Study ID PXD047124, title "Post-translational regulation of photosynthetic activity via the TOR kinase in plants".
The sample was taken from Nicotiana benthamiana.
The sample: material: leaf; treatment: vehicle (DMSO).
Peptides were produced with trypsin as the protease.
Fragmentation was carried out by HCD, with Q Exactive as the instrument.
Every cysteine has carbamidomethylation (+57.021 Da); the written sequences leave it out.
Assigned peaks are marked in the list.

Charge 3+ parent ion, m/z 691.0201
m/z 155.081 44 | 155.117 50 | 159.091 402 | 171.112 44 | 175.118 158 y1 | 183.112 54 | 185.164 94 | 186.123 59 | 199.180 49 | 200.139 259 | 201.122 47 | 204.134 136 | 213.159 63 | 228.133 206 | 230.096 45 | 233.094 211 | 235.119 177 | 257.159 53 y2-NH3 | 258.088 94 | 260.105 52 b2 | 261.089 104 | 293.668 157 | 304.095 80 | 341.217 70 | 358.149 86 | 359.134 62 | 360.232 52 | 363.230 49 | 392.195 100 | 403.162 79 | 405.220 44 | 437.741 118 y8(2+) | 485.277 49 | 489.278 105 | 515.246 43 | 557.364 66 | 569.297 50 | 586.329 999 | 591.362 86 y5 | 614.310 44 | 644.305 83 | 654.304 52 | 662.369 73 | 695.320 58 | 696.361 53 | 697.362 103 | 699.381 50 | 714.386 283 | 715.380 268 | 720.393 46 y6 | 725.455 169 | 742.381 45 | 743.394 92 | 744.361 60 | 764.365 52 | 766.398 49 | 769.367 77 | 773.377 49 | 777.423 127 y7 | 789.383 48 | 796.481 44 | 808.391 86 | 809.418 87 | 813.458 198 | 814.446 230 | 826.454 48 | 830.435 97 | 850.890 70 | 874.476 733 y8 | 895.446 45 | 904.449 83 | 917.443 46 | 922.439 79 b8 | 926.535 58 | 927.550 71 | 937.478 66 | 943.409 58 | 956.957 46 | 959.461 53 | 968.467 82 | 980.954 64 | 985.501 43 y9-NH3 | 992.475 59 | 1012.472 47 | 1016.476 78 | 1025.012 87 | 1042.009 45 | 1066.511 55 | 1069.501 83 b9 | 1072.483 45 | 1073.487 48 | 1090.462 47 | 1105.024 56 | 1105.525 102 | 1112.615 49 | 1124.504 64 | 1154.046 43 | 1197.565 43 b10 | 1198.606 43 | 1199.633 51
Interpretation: VCPSHILN[Deamidated]FQPGEAFVVR
Probability correct: 0.25